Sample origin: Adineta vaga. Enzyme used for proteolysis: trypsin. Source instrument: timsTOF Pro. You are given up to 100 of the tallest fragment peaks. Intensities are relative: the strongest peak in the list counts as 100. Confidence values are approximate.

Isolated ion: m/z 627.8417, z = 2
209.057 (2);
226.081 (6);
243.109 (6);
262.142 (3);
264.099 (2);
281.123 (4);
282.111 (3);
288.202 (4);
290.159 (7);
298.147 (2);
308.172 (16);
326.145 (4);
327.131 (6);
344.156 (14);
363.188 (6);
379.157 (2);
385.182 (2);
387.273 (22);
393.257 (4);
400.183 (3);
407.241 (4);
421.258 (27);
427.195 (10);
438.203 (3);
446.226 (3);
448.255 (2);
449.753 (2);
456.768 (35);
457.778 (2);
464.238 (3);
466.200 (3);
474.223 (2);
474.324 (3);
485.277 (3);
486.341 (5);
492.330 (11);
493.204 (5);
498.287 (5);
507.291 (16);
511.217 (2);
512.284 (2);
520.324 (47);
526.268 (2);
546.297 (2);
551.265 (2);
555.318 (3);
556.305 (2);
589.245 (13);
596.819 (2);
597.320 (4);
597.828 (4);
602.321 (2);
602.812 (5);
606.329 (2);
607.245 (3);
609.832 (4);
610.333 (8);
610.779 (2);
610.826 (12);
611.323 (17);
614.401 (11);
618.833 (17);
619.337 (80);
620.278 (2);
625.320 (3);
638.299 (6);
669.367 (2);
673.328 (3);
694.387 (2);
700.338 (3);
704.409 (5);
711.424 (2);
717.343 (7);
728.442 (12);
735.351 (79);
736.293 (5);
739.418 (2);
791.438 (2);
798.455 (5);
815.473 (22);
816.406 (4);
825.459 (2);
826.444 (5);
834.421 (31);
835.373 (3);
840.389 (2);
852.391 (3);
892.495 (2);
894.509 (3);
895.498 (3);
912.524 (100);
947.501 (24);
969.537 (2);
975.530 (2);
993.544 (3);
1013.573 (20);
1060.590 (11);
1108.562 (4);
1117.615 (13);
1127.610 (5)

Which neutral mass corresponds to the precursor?
M = (m/z − 1.00728) × 2 = 1253.669 Da.

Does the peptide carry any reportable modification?
No, nothing to report.

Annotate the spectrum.
262.142 y2 +DK
363.188 y3 +T
464.238 y4 +T
551.265 y5 +S
638.299 y6 +S
735.351 y7 +P
834.421 y8 +V
947.501 y9 +L
1060.590 y10 +L
1117.615 y11 +G
308.172 b3 +HGL
421.258 b4 +L
520.324 b5 +V
704.409 b7 +PS
791.438 b8 +S
892.495 b9 +T
993.544 b10 +T
1108.562 b11 +D
446.226 y4-H2O
620.278 y6-H2O
717.343 y7-H2O
816.406 y8-H2O
290.159 b3-H2O
975.530 b10-H2O
492.330 a5
618.833 p-H2O^2
619.337 p-NH3^2
474.223 PSSTT internal
589.245 PSSTTD internal

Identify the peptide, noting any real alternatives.
HGLLVPSSTTDK
Certainty: 0.99

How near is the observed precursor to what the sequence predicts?
Theory gives m/z 627.8381; the error is then +5.8 ppm.

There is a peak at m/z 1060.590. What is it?
At m/z 1060.590 the ion is y10, which denotes the last 10 residues (LLVPSSTTDK), charge 1+.